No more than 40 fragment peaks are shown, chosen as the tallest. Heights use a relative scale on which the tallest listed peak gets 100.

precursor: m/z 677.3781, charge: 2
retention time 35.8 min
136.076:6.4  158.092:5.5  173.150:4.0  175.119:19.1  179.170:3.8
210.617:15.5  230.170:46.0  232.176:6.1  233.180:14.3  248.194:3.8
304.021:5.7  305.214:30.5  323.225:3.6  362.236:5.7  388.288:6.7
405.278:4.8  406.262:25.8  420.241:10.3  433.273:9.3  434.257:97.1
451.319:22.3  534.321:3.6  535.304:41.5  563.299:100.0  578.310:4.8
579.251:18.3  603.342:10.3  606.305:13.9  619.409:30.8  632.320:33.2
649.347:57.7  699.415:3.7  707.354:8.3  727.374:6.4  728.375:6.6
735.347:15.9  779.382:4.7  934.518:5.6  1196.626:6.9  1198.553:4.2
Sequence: (+304.21)-DGEEPAK(+304.21)
Est. probability: 90%
Other possibilities: -
Modified residues: a TMTpro tag on the N-terminus and a TMTpro tag on K7; Calculated mass: 1352.7433 Da; Precursor mass error: -1.2 ppm; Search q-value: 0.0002; Protein match: Arylsulfatase B (Arsb, P50430); Protein positions: 193-199
Explained peaks:
* 619.409 = y3
* 305.214 = whole tag
* 451.319 = y1
* 735.347 = b4
* 606.305 = b3
* 420.241 = b1
* 707.354 = a4
* 934.518 = y6
* 578.310 = a3

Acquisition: The biological material was derived from Rattus norvegicus. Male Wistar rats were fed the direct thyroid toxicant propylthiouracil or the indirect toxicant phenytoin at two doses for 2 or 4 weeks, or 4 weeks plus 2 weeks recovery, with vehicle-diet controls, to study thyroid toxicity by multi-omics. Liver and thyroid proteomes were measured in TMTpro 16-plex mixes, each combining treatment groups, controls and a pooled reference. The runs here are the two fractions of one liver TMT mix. Experimental condition: strain: Wistar (RjHan:WI), male; material: liver; fraction: 2. The proteins were cleaved with trypsin. Which instrument and fragmentation? Q Exactive HF and HCD.